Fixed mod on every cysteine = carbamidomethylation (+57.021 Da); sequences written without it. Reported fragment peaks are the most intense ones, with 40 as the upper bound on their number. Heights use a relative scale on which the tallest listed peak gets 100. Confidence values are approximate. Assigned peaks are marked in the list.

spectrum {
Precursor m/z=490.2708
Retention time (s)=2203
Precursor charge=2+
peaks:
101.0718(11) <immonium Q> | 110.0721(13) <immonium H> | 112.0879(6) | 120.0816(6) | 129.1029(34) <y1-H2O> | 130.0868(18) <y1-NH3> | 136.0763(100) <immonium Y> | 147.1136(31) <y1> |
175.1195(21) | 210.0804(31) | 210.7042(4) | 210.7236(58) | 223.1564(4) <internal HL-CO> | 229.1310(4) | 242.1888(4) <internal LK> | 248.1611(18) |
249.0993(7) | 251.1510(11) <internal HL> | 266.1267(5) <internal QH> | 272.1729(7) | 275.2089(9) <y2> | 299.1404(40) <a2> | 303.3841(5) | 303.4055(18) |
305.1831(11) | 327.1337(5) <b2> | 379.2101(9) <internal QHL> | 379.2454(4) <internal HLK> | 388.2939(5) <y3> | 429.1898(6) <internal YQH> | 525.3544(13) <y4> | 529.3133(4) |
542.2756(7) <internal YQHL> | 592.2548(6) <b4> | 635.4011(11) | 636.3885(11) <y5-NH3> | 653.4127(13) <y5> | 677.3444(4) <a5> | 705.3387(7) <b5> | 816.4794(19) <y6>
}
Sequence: YYQHLKK
Match probability: 0.90
Elemental formula: C47H70N12O11
Calculated monoisotopic mass: 978.5287 Da
Mass error: -1.7 ppm
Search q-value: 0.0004
Source protein: GH17623p (CG3364, Q7K332)
Residues: 189-195
Measured neutral mass: 978.527 Da
Order taken from the database: none

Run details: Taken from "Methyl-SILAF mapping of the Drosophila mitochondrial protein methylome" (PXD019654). The sample originates from Drosophila melanogaster. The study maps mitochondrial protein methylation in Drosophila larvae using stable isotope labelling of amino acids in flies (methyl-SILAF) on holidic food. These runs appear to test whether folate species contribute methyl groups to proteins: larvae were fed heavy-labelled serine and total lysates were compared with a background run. The peptides come from proteins digested with trypsin. Fragment ions were generated by HCD.